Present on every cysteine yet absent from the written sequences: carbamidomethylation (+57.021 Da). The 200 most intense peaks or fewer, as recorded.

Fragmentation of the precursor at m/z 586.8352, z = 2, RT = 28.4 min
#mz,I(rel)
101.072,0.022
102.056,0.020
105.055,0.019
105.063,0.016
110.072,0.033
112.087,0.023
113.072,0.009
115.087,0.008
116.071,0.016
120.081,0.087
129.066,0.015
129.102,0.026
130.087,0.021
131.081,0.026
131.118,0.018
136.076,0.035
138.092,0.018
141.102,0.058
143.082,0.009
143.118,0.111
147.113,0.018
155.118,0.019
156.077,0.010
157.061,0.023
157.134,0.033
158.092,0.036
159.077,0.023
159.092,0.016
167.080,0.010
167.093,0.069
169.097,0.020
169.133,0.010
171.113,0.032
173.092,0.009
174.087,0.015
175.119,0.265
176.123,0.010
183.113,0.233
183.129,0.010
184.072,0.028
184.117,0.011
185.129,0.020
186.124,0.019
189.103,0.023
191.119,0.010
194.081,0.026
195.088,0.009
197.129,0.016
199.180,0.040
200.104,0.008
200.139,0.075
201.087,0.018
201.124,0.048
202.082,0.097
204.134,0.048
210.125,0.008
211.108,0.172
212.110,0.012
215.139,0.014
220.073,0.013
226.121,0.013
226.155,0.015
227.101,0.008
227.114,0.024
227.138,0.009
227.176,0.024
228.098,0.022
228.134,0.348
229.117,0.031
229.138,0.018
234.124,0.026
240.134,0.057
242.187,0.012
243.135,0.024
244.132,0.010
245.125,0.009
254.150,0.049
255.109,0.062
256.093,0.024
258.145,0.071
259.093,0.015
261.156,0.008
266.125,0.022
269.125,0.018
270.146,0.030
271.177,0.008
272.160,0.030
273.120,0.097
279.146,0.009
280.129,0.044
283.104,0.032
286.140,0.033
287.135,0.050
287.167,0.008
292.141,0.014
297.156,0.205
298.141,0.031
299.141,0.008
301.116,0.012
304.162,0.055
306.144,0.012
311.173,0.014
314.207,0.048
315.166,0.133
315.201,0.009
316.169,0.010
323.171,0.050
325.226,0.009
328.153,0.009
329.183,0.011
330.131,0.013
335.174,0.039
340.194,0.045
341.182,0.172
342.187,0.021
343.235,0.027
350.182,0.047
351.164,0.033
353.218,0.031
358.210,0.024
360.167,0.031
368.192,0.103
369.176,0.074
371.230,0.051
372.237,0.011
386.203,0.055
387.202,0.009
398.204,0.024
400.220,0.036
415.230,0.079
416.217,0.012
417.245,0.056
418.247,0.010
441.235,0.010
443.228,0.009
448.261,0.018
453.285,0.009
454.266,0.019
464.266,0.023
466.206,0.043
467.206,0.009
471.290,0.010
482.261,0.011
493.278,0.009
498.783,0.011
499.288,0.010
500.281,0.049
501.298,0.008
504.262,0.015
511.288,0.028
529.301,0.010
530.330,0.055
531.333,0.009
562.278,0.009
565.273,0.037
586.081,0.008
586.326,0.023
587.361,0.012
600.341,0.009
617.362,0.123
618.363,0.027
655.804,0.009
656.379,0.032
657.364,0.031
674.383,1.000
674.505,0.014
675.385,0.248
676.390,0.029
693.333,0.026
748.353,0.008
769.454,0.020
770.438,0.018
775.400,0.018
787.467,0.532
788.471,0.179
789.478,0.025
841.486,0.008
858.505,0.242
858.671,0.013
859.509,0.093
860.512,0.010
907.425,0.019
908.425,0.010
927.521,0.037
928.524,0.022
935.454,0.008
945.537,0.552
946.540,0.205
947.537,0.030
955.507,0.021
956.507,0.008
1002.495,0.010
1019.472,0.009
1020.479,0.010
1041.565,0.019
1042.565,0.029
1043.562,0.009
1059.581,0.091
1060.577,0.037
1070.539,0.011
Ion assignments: 102.056 imm. E, 112.087 imm. R-NH3, 131.081 int SA-CO, 143.118 int IG-CO, 157.134 int AI-CO, 158.092 y1-NH3, 159.077 int SA, 171.113 int IG, 174.087 int NS-CO, 175.119 y1, 176.123 y1 M+1, 183.113 int SL-H2O, 184.072 int NS-H2O, 184.117 int SL-H2O M+1, 185.129 int AI, 199.180 int LI-CO, 200.139 a2, 201.124 int SL, 202.082 int NS, 210.125 b2-H2O, 211.108 b2-NH3, 212.110 b2-NH3 M+1, 215.139 int IE-CO, 227.176 int LI, 228.134 b2, 229.138 b2 M+1, 240.134 int IGS-H2O, 243.135 int IE, 254.150 int SAI-H2O, 255.109 int NSA-H2O, 258.145 int IGS, 272.160 int SAI, 273.120 int NSA, 287.135 y2-NH3, 297.156 b3-H2O, 298.141 b3-NH3, 299.141 b3-NH3 M+1, 304.162 y2, 314.207 int SLI, 315.166 b3, 316.169 b3 M+1, 329.183 y6-NH3 2+, 358.210 a4, 368.192 b4-H2O, 369.176 b4-NH3, 371.230 int IGSL, 372.237 int IGSL M+1, 386.203 b4, 400.220 y3-NH3, 417.245 y3, 418.247 y3 M+1, 464.266 y9-H2O 2+, 482.261 b5-NH3, 530.330 y4, 531.333 y4 M+1, 600.341 y5-NH3, 617.362 y5, 618.363 y5 M+1, 656.379 y6-H2O, 674.383 y6, 675.385 y6 M+1, 676.390 y6 M+2, 769.454 y7-H2O, 770.438 y7-NH3, 787.467 y7, 788.471 y7 M+1, 789.478 y7 M+2, 841.486 y8-NH3, 858.505 y8, 859.509 y8 M+1, 860.512 y8 M+2, 927.521 y9-H2O, 928.524 y9-H2O M+1, 945.537 y9, 946.540 y9 M+1, 947.537 y9 M+2, 1041.565 y10-H2O, 1059.581 y10, 1060.577 y10 M+1
Putative peptide: LNSAIGSLIER
Confidence: 99%
Modified residues: none | Calculated mass: 1171.6561 Da | Bond coverage: 10 of 10 | Specificity: one end was not made by the enzyme | Residues whose order the peaks leave open: none

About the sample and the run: The biological material was derived from Methylomonas sp. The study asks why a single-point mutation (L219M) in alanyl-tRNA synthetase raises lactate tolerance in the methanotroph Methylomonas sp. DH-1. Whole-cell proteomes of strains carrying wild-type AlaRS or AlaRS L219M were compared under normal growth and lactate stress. Sample details: strain: DH-1; material: cells; medium: nitrate mineral salts medium with 20% methane. Digested with trypsin. The fragmentation method was HCD, and the measurements were made on Q Exactive Plus.